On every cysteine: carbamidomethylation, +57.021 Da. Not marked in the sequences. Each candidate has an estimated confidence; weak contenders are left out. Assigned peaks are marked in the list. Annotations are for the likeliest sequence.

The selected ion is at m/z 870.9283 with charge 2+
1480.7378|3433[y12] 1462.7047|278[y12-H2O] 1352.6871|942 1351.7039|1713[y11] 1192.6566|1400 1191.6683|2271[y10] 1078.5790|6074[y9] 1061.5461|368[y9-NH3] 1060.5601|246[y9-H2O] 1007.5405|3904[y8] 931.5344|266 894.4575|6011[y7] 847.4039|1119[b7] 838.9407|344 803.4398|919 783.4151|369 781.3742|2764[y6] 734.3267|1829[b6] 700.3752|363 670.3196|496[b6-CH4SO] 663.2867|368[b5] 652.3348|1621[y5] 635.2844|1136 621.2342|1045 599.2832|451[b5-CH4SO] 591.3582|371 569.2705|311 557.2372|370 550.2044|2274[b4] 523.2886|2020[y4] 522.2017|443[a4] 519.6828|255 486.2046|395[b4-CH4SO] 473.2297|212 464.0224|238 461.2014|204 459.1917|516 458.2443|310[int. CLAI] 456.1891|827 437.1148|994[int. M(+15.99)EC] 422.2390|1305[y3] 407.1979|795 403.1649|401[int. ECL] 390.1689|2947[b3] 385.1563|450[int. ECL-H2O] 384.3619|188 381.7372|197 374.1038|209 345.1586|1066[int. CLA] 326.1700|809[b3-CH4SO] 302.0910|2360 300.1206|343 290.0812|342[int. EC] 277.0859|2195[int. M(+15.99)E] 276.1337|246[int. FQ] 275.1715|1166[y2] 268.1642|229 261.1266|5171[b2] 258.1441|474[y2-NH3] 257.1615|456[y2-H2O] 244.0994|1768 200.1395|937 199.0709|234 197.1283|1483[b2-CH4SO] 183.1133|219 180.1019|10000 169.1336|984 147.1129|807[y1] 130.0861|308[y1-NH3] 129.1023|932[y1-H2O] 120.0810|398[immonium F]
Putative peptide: LM(+15.99)ECLAILEETFQK (99%)
Modifications: oxidation on M2
Calculated monoisotopic mass: 1739.8474 Da
Bonds covered: 12 of 13
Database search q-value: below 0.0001
Neutral mass: 1739.842 Da
Order not shown by the fragments: L1-M2

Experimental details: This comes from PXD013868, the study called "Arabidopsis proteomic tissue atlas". Sample organism: Arabidopsis thaliana. Recorded for this sample: strain: Columbia-0; genotype: wild type. Digestion enzyme: trypsin. Fragmentation by HCD; spectra measured on Q Exactive HF.